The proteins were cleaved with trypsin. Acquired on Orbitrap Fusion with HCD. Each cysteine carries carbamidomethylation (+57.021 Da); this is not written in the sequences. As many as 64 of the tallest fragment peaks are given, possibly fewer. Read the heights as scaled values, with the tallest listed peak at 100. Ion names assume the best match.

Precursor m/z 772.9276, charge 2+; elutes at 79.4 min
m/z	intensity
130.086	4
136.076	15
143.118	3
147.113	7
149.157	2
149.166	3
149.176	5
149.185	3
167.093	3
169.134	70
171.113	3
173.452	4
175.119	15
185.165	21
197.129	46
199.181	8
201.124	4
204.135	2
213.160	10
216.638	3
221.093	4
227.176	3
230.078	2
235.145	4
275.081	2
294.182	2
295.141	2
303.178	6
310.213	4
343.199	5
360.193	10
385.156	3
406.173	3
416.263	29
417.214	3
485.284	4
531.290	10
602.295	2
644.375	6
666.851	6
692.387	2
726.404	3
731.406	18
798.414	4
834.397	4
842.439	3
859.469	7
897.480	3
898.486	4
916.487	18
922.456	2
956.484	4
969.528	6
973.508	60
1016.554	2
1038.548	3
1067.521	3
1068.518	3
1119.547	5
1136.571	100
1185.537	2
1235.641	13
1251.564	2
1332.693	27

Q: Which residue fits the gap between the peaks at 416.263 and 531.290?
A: The spacing comes out at 115.027. That corresponds to aspartate (D), residue mass 115.027.

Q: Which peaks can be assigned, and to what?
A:
175.119 → y1
303.178 → y2
416.263 → y3
531.290 → y4
644.375 → y5
731.406 → y6
859.469 → y7
916.487 → y8
973.508 → y9
1136.571 → y10
1235.641 → y11
1332.693 → y12
666.851 → y12++
213.160 → b2
310.213 → b3
842.439 → y7-NH3
956.484 → y9-NH3
1119.547 → y10-NH3
185.165 → a2
169.134 → int PV-CO
197.129 → int PV
201.124 → int SI
221.093 → int YG
360.193 → int PVY
406.173 → int YGGQ
417.214 → int PVYG
602.295 → int PVYGGQ
136.076 → Imm-Y

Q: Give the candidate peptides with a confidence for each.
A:
1) VIPVYGGQSIDIQR | 0.99

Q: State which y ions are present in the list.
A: y1, y2, y3, y4, y5, y6, y7, y8, y9, y10, y11 and y12.

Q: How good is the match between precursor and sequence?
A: The deviation from the calculated m/z of 772.9252 is +3.1 ppm.

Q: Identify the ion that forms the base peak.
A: At m/z 1136.571: y10, corresponding to the last 10 residues (YGGQSIDIQR), charge 1+.